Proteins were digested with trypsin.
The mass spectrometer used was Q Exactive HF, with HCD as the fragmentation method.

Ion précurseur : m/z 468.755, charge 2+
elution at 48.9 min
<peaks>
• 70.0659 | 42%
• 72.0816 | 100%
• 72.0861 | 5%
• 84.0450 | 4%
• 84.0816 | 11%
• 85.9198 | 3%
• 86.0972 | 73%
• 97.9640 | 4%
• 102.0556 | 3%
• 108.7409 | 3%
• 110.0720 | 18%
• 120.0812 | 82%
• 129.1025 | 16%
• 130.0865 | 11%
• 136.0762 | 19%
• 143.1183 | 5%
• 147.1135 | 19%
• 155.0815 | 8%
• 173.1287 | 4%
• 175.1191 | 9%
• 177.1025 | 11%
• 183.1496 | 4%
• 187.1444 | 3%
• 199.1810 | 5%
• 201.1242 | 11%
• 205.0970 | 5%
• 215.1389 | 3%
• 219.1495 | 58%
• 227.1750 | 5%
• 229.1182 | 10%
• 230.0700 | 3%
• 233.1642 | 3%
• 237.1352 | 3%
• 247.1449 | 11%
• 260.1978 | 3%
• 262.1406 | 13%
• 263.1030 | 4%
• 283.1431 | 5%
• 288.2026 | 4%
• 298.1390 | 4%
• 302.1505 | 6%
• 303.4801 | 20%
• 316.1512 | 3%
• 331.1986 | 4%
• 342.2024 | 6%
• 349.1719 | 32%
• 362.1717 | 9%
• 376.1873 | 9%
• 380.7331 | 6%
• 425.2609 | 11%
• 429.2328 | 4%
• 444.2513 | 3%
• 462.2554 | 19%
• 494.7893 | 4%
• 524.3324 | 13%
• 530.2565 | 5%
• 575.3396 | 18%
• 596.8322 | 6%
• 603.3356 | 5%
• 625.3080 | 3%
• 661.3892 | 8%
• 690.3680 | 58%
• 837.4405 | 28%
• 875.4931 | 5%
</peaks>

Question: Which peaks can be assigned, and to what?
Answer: 147.1135 y1 +K; 262.1406 y2 +D; 349.1719 y3 +S; 462.2554 y4 +L; 575.3396 y5 +L; 690.3680 y6 +D; 837.4405 y7 +F; 247.1449 b2 +VF; 362.1717 b3 +D; 129.1025 y1-H2O; 130.0865 y1-NH3; 219.1495 a2; 173.1287 int. LS-CO; 199.1810 int. LL-CO; 201.1242 int. LS; 227.1750 int. LL; 229.1182 int. DL; 263.1030 int. FD; 298.1390 int. LSD-H2O; 316.1512 int. LSD; 342.2024 int. DLL; 376.1873 int. FDL; 429.2328 int. DLLS; 72.0816 imm(V); 84.0816 imm(K-NH3); 86.0972 imm(L/I); 120.0812 imm(F)

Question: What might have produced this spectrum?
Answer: {"VFDLLSDK": 0.99}

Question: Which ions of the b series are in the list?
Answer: b2 and b3.

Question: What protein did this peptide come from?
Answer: Kinesin-like protein Klp10A (Klp10A, Q960Z0), residues 429 to 436.